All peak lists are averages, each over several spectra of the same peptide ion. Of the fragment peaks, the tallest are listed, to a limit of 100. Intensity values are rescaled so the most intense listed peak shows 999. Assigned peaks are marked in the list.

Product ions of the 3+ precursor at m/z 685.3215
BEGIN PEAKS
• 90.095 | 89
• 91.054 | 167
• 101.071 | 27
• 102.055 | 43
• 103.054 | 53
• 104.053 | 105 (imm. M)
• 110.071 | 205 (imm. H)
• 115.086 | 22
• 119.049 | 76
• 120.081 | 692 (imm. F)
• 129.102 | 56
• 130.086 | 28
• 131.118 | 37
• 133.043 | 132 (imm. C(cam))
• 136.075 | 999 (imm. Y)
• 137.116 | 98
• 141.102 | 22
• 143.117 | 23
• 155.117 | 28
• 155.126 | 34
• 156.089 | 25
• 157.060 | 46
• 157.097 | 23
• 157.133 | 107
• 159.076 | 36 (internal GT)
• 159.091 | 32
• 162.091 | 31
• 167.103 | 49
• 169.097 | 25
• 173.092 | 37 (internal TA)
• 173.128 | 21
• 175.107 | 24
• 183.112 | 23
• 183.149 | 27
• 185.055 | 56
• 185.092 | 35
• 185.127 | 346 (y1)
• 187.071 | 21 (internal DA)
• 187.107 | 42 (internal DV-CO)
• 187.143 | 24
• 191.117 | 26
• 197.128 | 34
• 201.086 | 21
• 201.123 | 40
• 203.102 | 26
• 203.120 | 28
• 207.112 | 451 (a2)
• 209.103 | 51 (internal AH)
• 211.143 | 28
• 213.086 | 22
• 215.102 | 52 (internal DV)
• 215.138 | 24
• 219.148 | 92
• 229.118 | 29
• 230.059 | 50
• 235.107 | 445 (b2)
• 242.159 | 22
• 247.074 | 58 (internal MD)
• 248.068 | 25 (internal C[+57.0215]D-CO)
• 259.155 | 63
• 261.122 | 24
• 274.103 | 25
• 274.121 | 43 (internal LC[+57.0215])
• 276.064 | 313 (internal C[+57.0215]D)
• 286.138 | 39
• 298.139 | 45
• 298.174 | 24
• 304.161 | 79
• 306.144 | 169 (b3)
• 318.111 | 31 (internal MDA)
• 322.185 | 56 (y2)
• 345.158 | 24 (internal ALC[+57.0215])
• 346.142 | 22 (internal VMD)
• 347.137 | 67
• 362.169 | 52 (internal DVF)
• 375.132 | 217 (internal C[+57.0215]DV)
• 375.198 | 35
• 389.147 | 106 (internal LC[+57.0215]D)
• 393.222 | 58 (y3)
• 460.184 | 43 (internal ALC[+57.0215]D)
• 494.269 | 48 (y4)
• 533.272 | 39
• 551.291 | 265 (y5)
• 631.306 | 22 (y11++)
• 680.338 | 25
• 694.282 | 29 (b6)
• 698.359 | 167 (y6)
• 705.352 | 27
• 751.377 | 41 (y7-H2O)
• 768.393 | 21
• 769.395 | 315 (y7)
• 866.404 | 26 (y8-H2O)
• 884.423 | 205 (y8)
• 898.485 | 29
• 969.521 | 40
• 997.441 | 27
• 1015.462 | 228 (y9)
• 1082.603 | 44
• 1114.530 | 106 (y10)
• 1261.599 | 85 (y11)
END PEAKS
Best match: YAALC[+57.0215]DVFVMDAFGTAHR[+10.0083]
Certainty: 99%
Modifications: carbamidomethylation on C5 and a heavy SILAC label on R18
Monoisotopic mass: 2052.9425 Da
Matched intensity: 72%
Cleavages seen: 14 of 17
From protein: Phosphoglycerate kinase (pgk, P0A799)
Residues: 129-146
Protein's organism: Escherichia coli

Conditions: The sample analysed here came from Escherichia coli. The peptide ions were fragmented by HCD.